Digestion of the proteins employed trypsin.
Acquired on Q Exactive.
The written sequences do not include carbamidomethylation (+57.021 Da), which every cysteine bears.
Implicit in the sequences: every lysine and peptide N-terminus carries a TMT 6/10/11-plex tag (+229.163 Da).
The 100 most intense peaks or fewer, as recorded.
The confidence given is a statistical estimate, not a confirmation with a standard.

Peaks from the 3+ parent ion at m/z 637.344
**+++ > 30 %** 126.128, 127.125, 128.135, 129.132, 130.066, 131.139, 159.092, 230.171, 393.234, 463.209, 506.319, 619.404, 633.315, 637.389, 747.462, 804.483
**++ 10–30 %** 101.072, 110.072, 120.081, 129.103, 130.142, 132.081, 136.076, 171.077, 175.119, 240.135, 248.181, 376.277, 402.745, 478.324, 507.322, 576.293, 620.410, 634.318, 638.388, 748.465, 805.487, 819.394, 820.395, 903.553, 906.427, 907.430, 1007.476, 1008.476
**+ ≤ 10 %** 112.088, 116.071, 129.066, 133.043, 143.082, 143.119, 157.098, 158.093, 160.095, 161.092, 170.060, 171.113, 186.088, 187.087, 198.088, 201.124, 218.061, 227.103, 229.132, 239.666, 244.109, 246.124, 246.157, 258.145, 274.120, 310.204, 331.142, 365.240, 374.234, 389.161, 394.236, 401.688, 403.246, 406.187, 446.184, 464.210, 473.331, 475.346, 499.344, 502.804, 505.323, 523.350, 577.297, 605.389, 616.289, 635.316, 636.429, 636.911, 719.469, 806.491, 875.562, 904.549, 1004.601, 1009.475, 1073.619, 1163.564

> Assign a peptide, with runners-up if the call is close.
{"YILQGVTSWGLGCAR": "99%"}

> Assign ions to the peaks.
* 101.072 = immonium Q
* 112.088 = immonium R-NH3
* 126.128 = reporter ion
* 127.125 = reporter ion
* 128.135 = reporter ion
* 129.103 = GV-CO internal
* 129.132 = reporter ion
* 130.142 = reporter ion
* 131.139 = reporter ion
* 133.043 = immonium C(cam)
* 136.076 = immonium Y
* 143.119 = GL-CO internal
* 157.098 = GV internal
* 158.093 = y_1-NH3
* 159.092 = immonium W
* 160.095 = immonium W isotope
* 171.113 = GL internal
* 175.119 = y_1
* 186.088 = QG internal
* 201.124 = VT internal
* 218.061 = GC internal
* 229.132 = y_2-NH3
* 230.171 = whole tag
* 240.135 = GVT-H2O internal
* 244.109 = WG internal
* 246.124 = SW-CO internal
* 246.157 = y_2
* 258.145 = GVT internal
* 274.120 = SW internal
* 331.142 = SWG internal
* 365.240 = a_1
* 389.161 = y_3-NH3
* 393.234 = b_1
* 394.236 = b_1 isotope
* 401.688 = y_7-NH3 2+
* 406.187 = y_3
* 446.184 = y_4-NH3
* 463.209 = y_4
* 464.210 = y_4 isotope
* 478.324 = a_2
* 506.319 = b_2
* 507.322 = b_2 isotope
* 576.293 = y_5
* 577.297 = y_5 isotope
* 616.289 = y_6-NH3
* 619.404 = b_3
* 620.410 = b_3 isotope
* 633.315 = y_6
* 634.318 = y_6 isotope
* 635.316 = y_6 2nd isotope
* 719.469 = a_4
* 747.462 = b_4
* 748.465 = b_4 isotope
* 804.483 = b_5
* 805.487 = b_5 isotope
* 806.491 = b_5 2nd isotope
* 819.394 = y_7
* 820.395 = y_7 isotope
* 875.562 = a_6
* 903.553 = b_6
* 904.549 = b_6 isotope
* 906.427 = y_8
* 907.430 = y_8 isotope
* 1004.601 = b_7
* 1007.476 = y_9
* 1008.476 = y_9 isotope
* 1009.475 = y_9 2nd isotope
* 1073.619 = b_8-H2O
* 1163.564 = y_11